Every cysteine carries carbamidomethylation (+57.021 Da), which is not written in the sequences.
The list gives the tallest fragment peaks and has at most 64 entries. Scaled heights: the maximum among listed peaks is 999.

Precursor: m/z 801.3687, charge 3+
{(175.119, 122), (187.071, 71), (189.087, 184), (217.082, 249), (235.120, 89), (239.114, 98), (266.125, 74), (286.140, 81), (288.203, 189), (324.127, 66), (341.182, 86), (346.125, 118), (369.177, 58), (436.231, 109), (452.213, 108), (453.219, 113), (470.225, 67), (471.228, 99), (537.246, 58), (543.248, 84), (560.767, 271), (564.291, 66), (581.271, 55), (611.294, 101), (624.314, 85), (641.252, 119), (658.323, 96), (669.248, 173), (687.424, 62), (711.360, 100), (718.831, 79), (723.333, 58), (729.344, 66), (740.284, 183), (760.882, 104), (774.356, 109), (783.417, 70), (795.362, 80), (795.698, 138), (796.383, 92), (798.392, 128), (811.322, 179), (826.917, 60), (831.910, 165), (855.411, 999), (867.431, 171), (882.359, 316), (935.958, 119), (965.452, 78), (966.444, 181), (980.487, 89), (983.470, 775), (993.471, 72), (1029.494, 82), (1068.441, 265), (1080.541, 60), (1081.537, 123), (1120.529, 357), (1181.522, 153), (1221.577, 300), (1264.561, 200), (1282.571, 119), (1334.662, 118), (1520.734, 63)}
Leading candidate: SEEADHAAAWLTHQGSFQGGFR (0.99)
Mass error: +0.3 ppm
Cleavages seen: 18 of 21
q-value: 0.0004
Neutral mass: 2401.084 Da
Residues whose order the peaks leave open: S1-E2, G19-F21
Peak identities: 175.119 = y(1) | 187.071 = internal AD | 189.087 = a(2) | 217.082 = b(2) | 239.114 = internal TH | 266.125 = internal HQ | 346.125 = b(3) | 436.231 = y(4) | 560.767 = y(10)(2+) | 564.291 = y(5) | 611.294 = y(11)(2+) | 641.252 = a(6) | 669.248 = b(6) | 711.360 = y(6) | 729.344 = y(20)(3+) | 740.284 = b(7) | 795.362 = precursor-H2O(3+) | 795.698 = precursor-NH3(3+) | 798.392 = y(7) | 811.322 = b(8) | 831.910 = y(15)(2+) | 855.411 = y(8) | 867.431 = y(16)(2+) | 882.359 = b(9) | 935.958 = y(17)(2+) | 965.452 = y(9)-H2O | 966.444 = y(9)-NH3 | 983.470 = y(9) | 993.471 = y(18)(2+) | 1068.441 = b(10) | 1120.529 = y(10) | 1181.522 = b(11) | 1221.577 = y(11) | 1264.561 = b(12)-H2O | 1282.571 = b(12) | 1334.662 = y(12) | 1520.734 = y(13)

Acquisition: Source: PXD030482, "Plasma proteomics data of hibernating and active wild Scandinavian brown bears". Organism of origin: Ursus arctos arctos. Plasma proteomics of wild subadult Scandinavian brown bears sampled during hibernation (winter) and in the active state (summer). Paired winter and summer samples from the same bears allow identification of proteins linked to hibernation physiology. Sample details: material: blood plasma (EDTA); extract: 50K MWCO filter permeate. The protease here was trypsin. Fragmentation was carried out by HCD, with Q Exactive HF as the instrument.